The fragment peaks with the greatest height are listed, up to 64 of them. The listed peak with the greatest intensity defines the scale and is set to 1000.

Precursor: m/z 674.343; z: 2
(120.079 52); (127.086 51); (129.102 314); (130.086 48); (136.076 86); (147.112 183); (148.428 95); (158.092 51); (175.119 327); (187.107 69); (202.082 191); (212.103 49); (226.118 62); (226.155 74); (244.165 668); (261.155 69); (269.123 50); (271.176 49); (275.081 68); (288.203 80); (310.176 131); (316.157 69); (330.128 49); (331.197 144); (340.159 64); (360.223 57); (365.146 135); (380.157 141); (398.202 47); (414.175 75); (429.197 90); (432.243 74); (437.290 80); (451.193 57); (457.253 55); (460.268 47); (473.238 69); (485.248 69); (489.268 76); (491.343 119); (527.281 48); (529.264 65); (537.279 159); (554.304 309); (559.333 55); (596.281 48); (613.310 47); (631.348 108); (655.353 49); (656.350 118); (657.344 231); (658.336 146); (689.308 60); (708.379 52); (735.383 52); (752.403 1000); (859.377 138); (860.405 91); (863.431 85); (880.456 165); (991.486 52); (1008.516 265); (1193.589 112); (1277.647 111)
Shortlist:
* GPGGAQQPTPPANR (99%)
Chemical formula: C56H90N20O19; Monoisotopic mass: 1346.6691 Da; Matched intensity: 38%; Neutral mass: 1346.671 Da; Order not shown by the fragments: G1-P2, P11-N13
What each peak is: 127.086: a2 | 158.092: y1-NH3 | 175.119: y1 | 212.103: b3 | 269.123: b4 | 340.159: b5 | 451.193: b6-NH3 | 457.253: y4 | 537.279: y5-NH3 | 554.304: y5 | 596.281: b7 | 655.353: y6 | 735.383: y7-NH3 | 752.403: y7 | 863.431: y8-NH3 | 880.456: y8 | 991.486: y9-NH3 | 1008.516: y9 | 1193.589: y12

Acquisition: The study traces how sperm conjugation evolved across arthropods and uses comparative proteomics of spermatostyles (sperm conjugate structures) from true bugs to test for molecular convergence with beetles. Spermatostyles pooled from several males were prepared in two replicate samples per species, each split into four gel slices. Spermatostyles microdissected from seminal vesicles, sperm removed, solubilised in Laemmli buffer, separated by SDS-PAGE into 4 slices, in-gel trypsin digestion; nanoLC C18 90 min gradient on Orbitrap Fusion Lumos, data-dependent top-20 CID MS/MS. The digest was prepared with trypsin. Instrument for these spectra: Orbitrap Fusion Lumos.